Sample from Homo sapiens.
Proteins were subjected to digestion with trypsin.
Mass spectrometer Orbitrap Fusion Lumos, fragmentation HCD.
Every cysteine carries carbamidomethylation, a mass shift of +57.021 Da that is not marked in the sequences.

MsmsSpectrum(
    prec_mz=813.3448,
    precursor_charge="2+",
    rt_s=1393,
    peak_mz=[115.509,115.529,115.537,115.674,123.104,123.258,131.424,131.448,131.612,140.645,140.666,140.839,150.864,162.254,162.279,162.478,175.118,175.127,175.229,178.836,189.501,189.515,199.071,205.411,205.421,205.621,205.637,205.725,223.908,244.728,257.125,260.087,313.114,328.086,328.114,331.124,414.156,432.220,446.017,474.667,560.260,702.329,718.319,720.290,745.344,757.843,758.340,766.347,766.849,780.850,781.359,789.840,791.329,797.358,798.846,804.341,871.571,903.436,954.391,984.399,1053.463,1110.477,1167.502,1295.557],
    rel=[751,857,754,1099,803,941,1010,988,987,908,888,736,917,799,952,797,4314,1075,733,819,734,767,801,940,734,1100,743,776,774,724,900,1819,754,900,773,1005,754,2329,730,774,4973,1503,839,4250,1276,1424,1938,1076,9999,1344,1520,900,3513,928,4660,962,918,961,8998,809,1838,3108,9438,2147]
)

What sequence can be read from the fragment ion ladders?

Precursor m/z = 813.3448, charge = 2+, neutral mass = 1624.675 Da.

y ladder from the C-terminus, baseline water + proton = 19.018:
y1 175.118: +156.100 = R
y? 560.260: +385.142 = a gap of unknown composition
y? 720.290: +160.030 = C(+57.02)
y? 791.329: +71.039 = A
y? 954.391: +163.062 = Y
y? 1053.463: +99.072 = V
y? 1110.477: +57.014 = G
y? 1167.502: +57.025 = G
y? 1295.557: +128.055 = Q
Difference between MH+ and the last y ion: 330.13 = a gap of unknown composition

b ions read from the N-terminal end; the starting point is a proton (1.007):
b? 260.087: +259.080 = a gap that may be C(+57.02) + V, or M + Q (this step gives no order)
b? 331.124: +71.037 = A

So far the sequence reads <259.080>AQGGVYAC<385.142>R, with masses in place of the unread parts.

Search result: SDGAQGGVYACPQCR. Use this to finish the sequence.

259.080: SDG, 259.080 by calculation
385.142: PQC(cam), 385.142 by calculation
The peptide's calculated mass is 1624.672 Da.

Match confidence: secure
Matched peaks:
  175.12 y(1)
  257.13 int(GAQ)
  260.09 b(3)
  313.11 b(4)-H2O
  331.12 b(4)
  560.26 y(4)
  720.29 y(5)
  791.33 y(6)
  804.34 parent-H2O²⁺
  954.39 y(7)
  1053.46 y(8)
  1110.48 y(9)
  1167.50 y(10)
  1295.56 y(11)